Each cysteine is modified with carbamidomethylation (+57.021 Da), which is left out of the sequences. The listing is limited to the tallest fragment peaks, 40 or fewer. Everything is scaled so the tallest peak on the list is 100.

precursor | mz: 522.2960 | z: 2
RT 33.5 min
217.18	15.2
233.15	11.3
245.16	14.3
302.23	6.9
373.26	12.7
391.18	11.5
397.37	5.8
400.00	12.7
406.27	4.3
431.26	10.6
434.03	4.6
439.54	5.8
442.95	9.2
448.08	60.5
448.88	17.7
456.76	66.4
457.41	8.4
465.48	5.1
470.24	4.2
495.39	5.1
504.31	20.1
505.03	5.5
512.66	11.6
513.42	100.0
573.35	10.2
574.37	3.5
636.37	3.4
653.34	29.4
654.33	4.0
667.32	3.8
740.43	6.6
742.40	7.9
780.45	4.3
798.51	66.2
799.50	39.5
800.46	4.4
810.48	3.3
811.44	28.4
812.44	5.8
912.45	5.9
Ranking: {"RQTGPISATL": "99%"}
Mass error: +0.3 ppm | Cleavages seen: 5 of 9 | Protein's organism: Homo sapiens | Residues the ladder does not order: R1-P5
Annotated peaks:
parent-H2O^2 513.42
b9^2 456.76
b6 653.34
b8 811.44
y5 504.31
y4-H2O 373.26
y4 391.18
y2 233.15
b7 740.43
b9 912.45
b8 M+1 812.44
b6 M+1 654.33
b6-NH3 636.37

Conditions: The specimen is from Homo sapiens. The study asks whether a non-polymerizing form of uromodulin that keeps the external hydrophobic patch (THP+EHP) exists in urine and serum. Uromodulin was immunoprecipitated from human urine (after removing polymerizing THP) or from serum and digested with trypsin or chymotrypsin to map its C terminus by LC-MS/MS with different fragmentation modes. Experimental condition: method: Orbitrap Fusion Lumos, chymotrypsin digest, CID. Enzymatic digestion was performed using chymotrypsin. Note that fragmentation was by CID. Fragment tolerance: 0.5 m/z.